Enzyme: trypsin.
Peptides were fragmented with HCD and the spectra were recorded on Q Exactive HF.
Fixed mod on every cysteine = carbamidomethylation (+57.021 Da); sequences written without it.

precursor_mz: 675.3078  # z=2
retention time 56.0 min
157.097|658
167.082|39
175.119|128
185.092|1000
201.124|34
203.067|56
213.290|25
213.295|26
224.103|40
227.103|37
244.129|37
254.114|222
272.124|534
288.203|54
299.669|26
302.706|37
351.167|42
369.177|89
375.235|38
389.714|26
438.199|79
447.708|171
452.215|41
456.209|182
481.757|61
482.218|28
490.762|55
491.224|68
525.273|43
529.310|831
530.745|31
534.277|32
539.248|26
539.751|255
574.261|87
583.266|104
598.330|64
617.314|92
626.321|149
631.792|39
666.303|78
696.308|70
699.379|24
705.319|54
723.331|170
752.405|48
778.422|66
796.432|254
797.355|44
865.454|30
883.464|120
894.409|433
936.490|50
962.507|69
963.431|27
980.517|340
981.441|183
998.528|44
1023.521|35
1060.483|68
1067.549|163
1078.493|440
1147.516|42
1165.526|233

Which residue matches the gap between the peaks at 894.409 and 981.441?
A difference of 87.032 is observed; it matches serine (S), residue mass 87.032.

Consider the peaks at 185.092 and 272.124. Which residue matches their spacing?
Gap of 87.032 observed, consistent with residue mass 87.032 for serine (S).

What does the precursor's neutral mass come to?
The expression (m/z − 1.00728) × 2 evaluates to 1348.601 Da.

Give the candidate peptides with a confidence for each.
SPSPSPTS[Phospho]PGSLR
P(correct): 99%

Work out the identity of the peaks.
157.097 a2; 167.082 b2-H2O; 175.119 y1; 185.092 b2; 201.124 int(SL); 244.129 a3; 254.114 b3-H2O; 272.124 b3; 288.203 y2; 299.669 y6-H3PO4^2+; 351.167 b4-H2O; 369.177 b4; 375.235 y3; 438.199 b5-H2O; 447.708 y8^2+; 456.209 b5; 482.218 y9-H2O^2+; 490.762 y10-H3PO4^2+; 491.224 y9^2+; 529.310 y5; 530.745 y10-H2O^2+; 534.277 y11-H3PO4^2+; 539.751 y10^2+; 574.261 y11-H2O^2+; 583.266 y11^2+; 598.330 y6-H3PO4; 626.321 parent-H3PO4^2+; 631.792 y12^2+; 666.303 parent-H2O^2+; 696.308 y6; 699.379 y7-H3PO4; 723.331 b8-H3PO4; 796.432 y8-H3PO4; 797.355 y7; 883.464 y9-H3PO4; 894.409 y8; 963.431 y9-H2O; 980.517 y10-H3PO4; 981.441 y9; 1060.483 y10-H2O; 1067.549 y11-H3PO4; 1078.493 y10; 1147.516 y11-H2O; 1165.526 y11

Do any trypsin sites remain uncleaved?
No missed cleavages.

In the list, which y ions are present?
y1, y2, y3, y5, y6, y7, y8, y9, y10, y11 and y12.

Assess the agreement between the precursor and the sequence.
Compared with the calculated m/z (675.3085), the error amounts to -1.0 ppm.